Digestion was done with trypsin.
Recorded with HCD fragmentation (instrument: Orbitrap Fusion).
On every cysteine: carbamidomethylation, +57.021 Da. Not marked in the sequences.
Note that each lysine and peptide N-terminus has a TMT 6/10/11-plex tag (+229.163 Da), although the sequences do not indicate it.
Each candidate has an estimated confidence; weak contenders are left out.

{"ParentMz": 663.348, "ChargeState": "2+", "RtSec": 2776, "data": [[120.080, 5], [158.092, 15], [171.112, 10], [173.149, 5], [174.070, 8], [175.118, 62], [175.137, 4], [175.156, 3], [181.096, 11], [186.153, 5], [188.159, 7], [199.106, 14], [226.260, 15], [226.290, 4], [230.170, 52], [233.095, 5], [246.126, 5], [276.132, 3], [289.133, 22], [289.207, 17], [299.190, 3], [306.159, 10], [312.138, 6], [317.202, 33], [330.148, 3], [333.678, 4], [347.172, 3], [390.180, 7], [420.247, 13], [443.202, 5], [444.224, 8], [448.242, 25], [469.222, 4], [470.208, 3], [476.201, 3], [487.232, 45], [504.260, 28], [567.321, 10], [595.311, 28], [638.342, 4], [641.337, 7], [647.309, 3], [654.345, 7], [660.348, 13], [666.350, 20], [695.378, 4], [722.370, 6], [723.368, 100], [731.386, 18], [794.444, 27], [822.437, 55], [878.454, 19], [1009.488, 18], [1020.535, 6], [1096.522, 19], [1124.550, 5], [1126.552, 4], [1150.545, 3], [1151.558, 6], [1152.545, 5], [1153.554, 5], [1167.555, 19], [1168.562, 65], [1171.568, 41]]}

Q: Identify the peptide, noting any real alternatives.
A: SMFAGVPTMR (very strong)

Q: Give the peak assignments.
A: 175.118 -> y1, 306.159 -> y2, 504.260 -> y4, 660.348 -> y6, 731.386 -> y7, 878.454 -> y8, 1009.488 -> y9, 317.202 -> b1, 448.242 -> b2, 595.311 -> b3, 666.350 -> b4, 723.368 -> b5, 822.437 -> b6, 1020.535 -> b8, 158.092 -> y1-NH3, 289.133 -> y2-NH3, 390.180 -> y3-NH3, 487.232 -> y4-NH3, 289.207 -> a1, 420.247 -> a2, 567.321 -> a3, 695.378 -> a5, 794.444 -> a6, 654.345 -> parent-H2O++, 171.112 -> int. PT-CO, 181.096 -> int. PT-H2O, 199.106 -> int. PT, 233.095 -> int. TM, 276.132 -> int. FAG, 312.138 -> int. PTM-H2O, 330.148 -> int. PTM, 120.080 -> imm. F, 230.170 -> cleaved tag

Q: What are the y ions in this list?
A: y1, y2, y4, y6, y7, y8 and y9.

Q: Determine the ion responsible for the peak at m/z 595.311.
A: Peak m/z 595.311 -> b3: the first 3 residues (SMF), charge 1+.

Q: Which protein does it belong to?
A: Surfeit locus protein 4 (SURF4, O15260), residues 140 to 149.

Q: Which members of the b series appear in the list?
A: b1, b2, b3, b4, b5, b6 and b8.